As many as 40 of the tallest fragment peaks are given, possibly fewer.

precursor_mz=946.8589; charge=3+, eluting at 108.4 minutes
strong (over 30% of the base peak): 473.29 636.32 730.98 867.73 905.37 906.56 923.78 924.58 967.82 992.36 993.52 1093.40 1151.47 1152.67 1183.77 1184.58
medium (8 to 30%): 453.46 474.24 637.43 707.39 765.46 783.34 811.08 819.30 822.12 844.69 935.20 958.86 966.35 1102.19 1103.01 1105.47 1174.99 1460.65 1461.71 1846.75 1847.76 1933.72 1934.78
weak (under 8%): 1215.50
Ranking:
  [TMT6plex]-NFTNLFGQPLVC[Carbamidomethyl]LLSPTAYPK[TMT6plex] (confident)
Mods: a TMT 6/10/11-plex tag on the N-terminus, carbamidomethylation on C12 and a TMT 6/10/11-plex tag on K21 | Chemical formula: C127[13C]8H210N28[15N]2O34S | Monoisotopic mass: 2837.5556 Da | Cleavages seen: 11 of 20 | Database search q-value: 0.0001 | Protein match: Protein SCAI (Scai, Q8C8N2) | Order taken from the database: N1-L5, G7-Q8, P9-V11, P16-T17, P20-K21
Fragment matches: y6++ (453.46), y2 (473.29), y2 isotope (474.24), y3 (636.32), y3 isotope (637.43), y4 (707.39), b11++ (730.98), b12++ (811.08), b5 (819.30), y13++ (844.69), b13++ (867.73), y6 (905.37), y6 isotope (906.56), b14++ (923.78), b15-H2O++ or b15-NH3++ (958.86), b6 (966.35), b15++ (967.82), y7 (992.36), y7 isotope (993.52), b18++ (1102.19), y8 (1105.47), b8 (1151.47), b8 isotope (1152.67), y19++ or b19-H2O++ (1174.99), b19++ (1183.77), b11 (1460.65), b11 isotope (1461.71), b14 (1846.75)

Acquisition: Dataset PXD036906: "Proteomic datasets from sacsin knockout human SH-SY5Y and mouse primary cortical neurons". Sample from Mus musculus. Protein digestion was performed with trypsin. Fragmentation was carried out by CID. Fragment tolerance: 0.5 m/z.